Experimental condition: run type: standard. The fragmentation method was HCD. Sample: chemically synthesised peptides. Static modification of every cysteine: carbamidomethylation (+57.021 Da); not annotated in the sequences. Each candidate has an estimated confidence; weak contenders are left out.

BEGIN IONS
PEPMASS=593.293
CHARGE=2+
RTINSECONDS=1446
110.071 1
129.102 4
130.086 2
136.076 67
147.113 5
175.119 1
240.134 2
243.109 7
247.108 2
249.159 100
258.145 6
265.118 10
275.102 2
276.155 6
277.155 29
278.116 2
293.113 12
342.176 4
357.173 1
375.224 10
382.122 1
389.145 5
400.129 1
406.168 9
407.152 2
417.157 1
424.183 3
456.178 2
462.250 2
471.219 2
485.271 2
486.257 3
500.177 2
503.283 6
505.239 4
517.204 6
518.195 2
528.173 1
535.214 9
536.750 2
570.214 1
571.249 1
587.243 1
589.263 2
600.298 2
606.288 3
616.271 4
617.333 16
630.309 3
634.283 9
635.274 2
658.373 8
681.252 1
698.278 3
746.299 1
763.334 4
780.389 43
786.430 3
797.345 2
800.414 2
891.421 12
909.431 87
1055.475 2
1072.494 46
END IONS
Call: IYEYNQVEK (99%)
Modified residues: none | Elemental formula: C54H80N12O18 | Theoretical neutral mass: 1184.5714 Da | Explained intensity: 82% | Cleavages seen: 7 of 8 | Observed mass: 1184.571 Da
Fragment annotation: 129.102 is y1-H2O, 130.086 is y1-NH3, 136.076 is Y immonium, 147.113 is y1, 243.109 is NQ internal, 249.159 is a2, 258.145 is y2-H2O, 265.118 is YE-CO internal, 275.102 is YE-H2O internal, 276.155 is y2, 277.155 is b2, 278.116 is YN internal, 293.113 is YE internal, 342.176 is NQV internal, 375.224 is y3, 456.178 is YEY internal, 471.219 is NQVE internal, 485.271 is y4-H2O, 486.257 is y4-NH3, 503.283 is y4, 505.239 is YNQV internal, 535.214 is EYNQ internal, 536.750 is y8^2, 600.298 is y5-NH3, 780.389 is y6, 891.421 is y7-H2O, 909.431 is y7, 1055.475 is y8-NH3, 1072.494 is y8